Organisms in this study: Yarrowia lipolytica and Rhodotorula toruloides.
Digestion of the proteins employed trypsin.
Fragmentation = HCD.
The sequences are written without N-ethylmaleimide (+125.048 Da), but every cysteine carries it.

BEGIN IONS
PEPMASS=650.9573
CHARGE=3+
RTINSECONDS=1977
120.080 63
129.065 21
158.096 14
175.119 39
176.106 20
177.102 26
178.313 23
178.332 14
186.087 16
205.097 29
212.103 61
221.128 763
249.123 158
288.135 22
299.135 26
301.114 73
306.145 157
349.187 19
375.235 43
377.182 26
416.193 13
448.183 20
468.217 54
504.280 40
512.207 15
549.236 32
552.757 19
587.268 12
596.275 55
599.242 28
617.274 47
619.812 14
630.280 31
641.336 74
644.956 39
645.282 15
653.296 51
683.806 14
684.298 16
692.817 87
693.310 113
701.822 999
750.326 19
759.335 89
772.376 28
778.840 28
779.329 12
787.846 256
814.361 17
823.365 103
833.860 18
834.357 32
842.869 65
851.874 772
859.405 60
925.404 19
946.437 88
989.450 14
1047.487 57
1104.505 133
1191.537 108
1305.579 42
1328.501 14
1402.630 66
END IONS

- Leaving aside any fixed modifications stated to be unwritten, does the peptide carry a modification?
  None to report.

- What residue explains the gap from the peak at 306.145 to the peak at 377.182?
  Taking the difference yields 71.037, in agreement with alanine (A), residue mass 71.037.

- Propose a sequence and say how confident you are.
  TFGAGDPNSGTSSMHETVR
Assignment confidence: high

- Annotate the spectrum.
  120.080 imm F | 129.065 int. GA | 175.119 y1 | 177.102 int. FG-CO | 186.087 int. GAG | 205.097 int. FG | 212.103 int. PN | 221.128 a2 | 249.123 b2 | 288.135 b3-H2O | 299.135 int. PNS | 301.114 int. GAGD | 306.145 b3 | 349.187 a4 | 375.235 y3 | 377.182 b4 | 416.193 b5-H2O | 504.280 y4 | 552.757 y10++ | 587.268 y11-H2O++ | 596.275 y11++ | 617.274 y18+++ | 641.336 y5 | 644.956 prec-H2O+++ | 645.282 prec-NH3+++ | 653.296 y12++ | 692.817 y13-H2O++ | 693.310 y13-NH3++ | 701.822 y13++ | 750.326 y14-H2O++ | 759.335 y14++ | 772.376 y6 | 778.840 y15-H2O++ | 779.329 y15-NH3++ | 787.846 y15++ | 814.361 y16-H2O++ | 823.365 y16++ | 842.869 y17-H2O++ | 851.874 y17++ | 859.405 y7 | 925.404 y18++ | 946.437 y8 | 1047.487 y9 | 1104.505 y10 | 1191.537 y11 | 1305.579 y12 | 1402.630 y13